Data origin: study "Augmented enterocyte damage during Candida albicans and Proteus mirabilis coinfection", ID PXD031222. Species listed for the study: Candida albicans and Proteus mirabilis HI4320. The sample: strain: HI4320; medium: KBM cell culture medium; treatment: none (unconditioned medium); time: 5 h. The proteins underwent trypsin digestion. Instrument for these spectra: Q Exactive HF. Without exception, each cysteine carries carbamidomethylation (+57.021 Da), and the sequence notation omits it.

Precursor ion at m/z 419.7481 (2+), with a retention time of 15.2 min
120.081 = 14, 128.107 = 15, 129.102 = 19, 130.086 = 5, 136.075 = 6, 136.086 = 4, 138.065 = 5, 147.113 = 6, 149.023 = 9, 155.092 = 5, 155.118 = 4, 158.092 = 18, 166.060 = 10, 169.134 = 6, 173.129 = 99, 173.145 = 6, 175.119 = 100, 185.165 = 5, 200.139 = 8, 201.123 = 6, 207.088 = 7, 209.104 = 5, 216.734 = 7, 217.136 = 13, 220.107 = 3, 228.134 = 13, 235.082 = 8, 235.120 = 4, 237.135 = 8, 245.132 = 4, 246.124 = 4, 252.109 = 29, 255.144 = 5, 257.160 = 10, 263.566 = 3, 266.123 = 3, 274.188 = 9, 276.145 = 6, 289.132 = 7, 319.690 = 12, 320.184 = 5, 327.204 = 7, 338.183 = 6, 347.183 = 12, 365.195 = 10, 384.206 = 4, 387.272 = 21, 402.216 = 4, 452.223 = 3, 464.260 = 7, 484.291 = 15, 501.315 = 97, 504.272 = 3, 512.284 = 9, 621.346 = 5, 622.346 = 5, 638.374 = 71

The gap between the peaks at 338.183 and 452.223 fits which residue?
A difference of 114.040 is observed; it matches asparagine (N), residue mass 114.043.

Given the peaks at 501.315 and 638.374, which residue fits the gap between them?
Taking the difference yields 137.059, in agreement with histidine (H), residue mass 137.059.

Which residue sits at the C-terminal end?
R (arginine).

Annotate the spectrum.
- y1 +R, 175.119
- y2 +V, 274.188
- y3 +L, 387.272
- y4 +N, 501.315
- y5 +H, 638.374
- y5²⁺, 319.690
- b2 +TV, 201.123
- b3 +H, 338.183
- b4 +N, 452.223
- y1-NH3, 158.092
- y2-NH3, 257.160
- y4-NH3, 484.291
- y5-NH3, 621.346
- a2, 173.129
- int. NL-CO, 200.139
- int. NL, 228.134
- int. VH, 237.135
- int. HN, 252.109
- int. NLV, 327.204
- int. HNL, 365.195
- int. VHNL, 464.260

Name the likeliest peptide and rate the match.
TVHNLVR
Estimated confidence: 99%

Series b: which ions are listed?
b2, b3 and b4.

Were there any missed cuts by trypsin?
No.